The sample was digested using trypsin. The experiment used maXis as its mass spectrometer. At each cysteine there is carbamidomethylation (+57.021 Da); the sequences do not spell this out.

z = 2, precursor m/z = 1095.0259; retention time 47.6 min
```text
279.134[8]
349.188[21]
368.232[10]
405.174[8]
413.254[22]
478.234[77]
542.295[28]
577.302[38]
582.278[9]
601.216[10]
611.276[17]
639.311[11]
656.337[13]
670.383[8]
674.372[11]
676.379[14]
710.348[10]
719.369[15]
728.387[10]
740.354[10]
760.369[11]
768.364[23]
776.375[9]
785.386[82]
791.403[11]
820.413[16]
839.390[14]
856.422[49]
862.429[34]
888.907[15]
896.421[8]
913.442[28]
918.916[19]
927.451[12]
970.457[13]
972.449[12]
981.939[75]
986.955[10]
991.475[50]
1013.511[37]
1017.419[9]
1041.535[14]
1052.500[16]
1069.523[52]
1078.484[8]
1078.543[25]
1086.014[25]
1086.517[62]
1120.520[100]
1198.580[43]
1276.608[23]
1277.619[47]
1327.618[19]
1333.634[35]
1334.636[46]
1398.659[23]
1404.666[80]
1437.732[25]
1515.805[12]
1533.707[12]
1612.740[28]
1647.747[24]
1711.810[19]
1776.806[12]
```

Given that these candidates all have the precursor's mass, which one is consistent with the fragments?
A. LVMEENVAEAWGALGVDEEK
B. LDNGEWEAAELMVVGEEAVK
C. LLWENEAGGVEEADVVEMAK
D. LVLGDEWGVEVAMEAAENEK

C

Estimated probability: 99%
Labelled peaks: y10 (1120.520); b6 (785.386); y14 (1404.666); y4 (478.234); y18^2 (981.939); parent-NH3^2 (1086.517); b10 (1069.523); y9 (991.475); b7 (856.422); y13 M+1 (1334.636); b11 (1198.580); y5 (577.302); y13 (1333.634); y8 (862.429); b8 (913.442); b15 (1612.740); b4 (542.295); parent-H2O^2 (1086.014); y16 (1647.747); b6-NH3 (768.364); y12 (1276.608); b13 (1398.659); b3 (413.254); y3 (349.188); b16 (1711.810); b12 (1327.618); b10-NH3 (1052.500); y17^2 (888.907); y6 (676.379); b7-NH3 (839.390); a10 (1041.535); b5 (656.337); b9 (970.457); y15 (1533.707); y17 (1776.806); y7 (791.403); b5-NH3 (639.311); b8-NH3 (896.421)